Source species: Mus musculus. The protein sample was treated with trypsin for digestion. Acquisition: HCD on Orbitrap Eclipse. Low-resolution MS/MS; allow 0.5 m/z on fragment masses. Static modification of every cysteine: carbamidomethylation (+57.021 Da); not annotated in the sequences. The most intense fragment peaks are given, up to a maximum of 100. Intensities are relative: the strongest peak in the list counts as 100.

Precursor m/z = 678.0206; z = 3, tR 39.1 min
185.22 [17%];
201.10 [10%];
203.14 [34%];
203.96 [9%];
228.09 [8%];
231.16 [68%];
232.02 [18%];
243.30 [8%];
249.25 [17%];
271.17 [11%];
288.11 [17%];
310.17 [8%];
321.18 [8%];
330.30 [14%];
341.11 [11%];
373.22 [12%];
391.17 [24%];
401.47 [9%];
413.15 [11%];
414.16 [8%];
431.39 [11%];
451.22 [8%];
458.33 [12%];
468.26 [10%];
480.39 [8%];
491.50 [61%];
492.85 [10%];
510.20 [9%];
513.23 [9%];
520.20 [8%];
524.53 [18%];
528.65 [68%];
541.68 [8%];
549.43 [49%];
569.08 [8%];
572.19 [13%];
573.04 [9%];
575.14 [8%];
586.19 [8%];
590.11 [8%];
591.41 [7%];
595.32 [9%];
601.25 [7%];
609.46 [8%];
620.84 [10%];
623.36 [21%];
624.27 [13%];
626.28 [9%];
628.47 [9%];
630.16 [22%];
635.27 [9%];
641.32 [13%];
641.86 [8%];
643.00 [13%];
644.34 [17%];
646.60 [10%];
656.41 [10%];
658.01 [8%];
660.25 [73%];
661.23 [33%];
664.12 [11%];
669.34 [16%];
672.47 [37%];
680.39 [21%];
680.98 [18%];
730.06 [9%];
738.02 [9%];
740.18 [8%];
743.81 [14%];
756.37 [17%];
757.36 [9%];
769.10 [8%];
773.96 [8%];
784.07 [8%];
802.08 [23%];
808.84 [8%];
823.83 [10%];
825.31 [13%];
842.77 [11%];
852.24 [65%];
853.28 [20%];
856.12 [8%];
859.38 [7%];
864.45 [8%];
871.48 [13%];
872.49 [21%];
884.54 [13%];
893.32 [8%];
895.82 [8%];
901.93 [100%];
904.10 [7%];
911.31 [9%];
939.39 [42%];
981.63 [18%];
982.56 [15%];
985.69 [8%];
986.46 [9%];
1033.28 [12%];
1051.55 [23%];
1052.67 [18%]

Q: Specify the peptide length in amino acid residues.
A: Residue count: 18.

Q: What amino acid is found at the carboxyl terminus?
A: K, that is, lysine.

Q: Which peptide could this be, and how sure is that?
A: TEVTGDHIPTPQDLPQRK (99%)

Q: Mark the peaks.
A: 203.14 is a(2); 231.16 is b(2); 330.30 is b(3); 431.39 is y(3) or b(4); 491.50 is y(8)^2; 641.32 is y(5); 672.47 is precursor-H2O^3; 756.37 is y(6); 757.36 is y(6) isotope; 852.24 is y(15)^2; 884.54 is y(7); 901.93 is y(16)^2; 981.63 is y(8); 1051.55 is b(10); 1052.67 is b(10) isotope

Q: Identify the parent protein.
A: cAMP-regulated phosphoprotein 19 (Arpp19, P56212), residues 85 to 102.

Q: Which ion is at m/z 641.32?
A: m/z 641.32 is labelled y(5), which refers to the last 5 residues (LPQRK), charge 1+.

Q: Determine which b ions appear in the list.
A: b2, b3 and b10.

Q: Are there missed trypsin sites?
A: 1 missed, following R17.